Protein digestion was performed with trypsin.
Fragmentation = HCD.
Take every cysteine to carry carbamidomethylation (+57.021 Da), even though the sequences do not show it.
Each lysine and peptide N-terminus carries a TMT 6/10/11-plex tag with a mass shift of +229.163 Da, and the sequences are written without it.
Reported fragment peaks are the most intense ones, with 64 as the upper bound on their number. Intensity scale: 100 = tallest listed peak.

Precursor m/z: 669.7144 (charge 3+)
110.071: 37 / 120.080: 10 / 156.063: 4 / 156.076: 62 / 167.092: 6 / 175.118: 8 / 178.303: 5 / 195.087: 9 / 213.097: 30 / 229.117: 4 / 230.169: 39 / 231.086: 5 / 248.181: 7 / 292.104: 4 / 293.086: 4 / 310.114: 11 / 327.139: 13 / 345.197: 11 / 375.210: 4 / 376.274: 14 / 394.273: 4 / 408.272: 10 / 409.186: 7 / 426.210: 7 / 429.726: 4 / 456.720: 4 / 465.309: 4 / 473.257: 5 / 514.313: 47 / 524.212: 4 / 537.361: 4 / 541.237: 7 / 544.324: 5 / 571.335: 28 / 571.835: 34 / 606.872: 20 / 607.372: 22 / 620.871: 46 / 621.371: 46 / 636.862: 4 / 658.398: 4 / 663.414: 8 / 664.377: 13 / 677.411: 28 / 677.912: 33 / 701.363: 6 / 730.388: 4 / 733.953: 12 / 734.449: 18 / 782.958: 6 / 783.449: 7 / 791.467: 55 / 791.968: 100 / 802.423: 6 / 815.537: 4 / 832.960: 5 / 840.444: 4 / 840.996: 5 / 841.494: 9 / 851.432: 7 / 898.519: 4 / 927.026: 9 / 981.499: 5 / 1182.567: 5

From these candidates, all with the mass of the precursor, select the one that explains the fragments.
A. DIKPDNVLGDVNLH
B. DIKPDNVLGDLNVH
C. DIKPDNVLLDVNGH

Answer C: DIKPDNVLLDVNGH. Ion types: b and y; matched: 8 for A, 8 for B and 15 for C.

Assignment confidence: confident, 99%
Annotated peaks:
110.071	immonium H
156.076	y(1)
195.087	y(2)-H2O
213.097	y(2)
229.117	int. LD
230.169	whole tag
310.114	y(3)-NH3
327.139	y(3)
345.197	b(1)
408.272	b(3)^2
409.186	y(4)-NH3
426.210	y(4)
514.313	b(5)^2
524.212	y(5)-NH3
541.237	y(5)
571.335	b(6)^2
571.835	b(6)^2 isotope
620.871	b(7)^2
621.371	b(7)^2 isotope
677.411	b(8)^2
677.912	b(8)^2 isotope
733.953	b(9)^2
734.449	b(9)^2 isotope
782.958	b(10)-NH3^2
791.467	b(10)^2
791.968	b(10)^2 isotope
815.537	b(3)
840.996	b(11)^2
841.494	b(11)^2 isotope